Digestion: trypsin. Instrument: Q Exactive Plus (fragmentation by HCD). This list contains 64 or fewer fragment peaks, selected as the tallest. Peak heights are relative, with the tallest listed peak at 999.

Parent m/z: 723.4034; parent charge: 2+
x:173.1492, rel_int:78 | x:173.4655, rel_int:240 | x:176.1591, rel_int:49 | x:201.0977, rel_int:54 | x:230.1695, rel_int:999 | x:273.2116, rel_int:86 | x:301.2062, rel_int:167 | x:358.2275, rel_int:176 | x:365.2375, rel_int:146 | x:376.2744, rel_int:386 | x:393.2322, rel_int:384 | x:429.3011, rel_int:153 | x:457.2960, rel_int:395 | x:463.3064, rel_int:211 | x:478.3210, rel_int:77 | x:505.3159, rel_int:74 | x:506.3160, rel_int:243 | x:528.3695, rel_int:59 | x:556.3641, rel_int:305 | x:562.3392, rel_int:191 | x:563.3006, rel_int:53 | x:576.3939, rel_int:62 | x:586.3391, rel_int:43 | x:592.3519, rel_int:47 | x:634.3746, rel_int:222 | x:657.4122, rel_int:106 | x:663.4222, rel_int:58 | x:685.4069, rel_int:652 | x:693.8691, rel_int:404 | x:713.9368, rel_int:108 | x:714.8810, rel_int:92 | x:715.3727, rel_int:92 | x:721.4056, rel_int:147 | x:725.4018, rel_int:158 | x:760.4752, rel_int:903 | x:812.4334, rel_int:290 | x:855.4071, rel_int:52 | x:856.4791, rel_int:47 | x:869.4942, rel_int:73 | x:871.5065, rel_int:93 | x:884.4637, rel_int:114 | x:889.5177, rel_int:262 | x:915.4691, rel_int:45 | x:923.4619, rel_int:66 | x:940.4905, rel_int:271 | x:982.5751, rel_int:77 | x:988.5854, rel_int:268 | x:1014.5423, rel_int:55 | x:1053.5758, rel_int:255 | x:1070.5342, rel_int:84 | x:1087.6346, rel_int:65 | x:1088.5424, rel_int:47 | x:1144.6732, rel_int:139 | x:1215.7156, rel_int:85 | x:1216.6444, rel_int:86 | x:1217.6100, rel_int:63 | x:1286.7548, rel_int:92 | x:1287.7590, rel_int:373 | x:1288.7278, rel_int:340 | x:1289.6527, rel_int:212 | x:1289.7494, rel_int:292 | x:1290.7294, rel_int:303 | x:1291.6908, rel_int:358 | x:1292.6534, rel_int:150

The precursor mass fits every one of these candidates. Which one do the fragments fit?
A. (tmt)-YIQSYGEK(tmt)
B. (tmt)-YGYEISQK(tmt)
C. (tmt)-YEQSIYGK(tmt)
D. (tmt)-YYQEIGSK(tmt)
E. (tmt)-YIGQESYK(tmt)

Which one? A, (tmt)-YIQSYGEK(tmt). Ion matches (b and y): 13 for A, 4 for B, 4 for C, 5 for D and 6 for E.

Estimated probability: 0.99
Peak labels:
230.1695: intact tag
365.2375: a1
376.2744: y1
393.2322: b1
478.3210: a2
505.3159: y2
506.3160: b2
562.3392: y3
634.3746: b3
721.4056: b4
725.4018: y4
812.4334: y5
856.4791: a5
884.4637: b5
923.4619: y6-NH3
940.4905: y6
1053.5758: y7
1070.5342: b7
Probably co-isolated: (tmt)-AGVVEPSISK(tmt) [z=2] - b2 358.2275, b3 457.2960, y2 463.3064, b4 556.3641, y3 576.3939, y4 663.4222, b5 685.4069, y5 760.4752, b7 869.4942, y6 889.5177, b8 982.5751, y7 988.5854, y9 1144.6732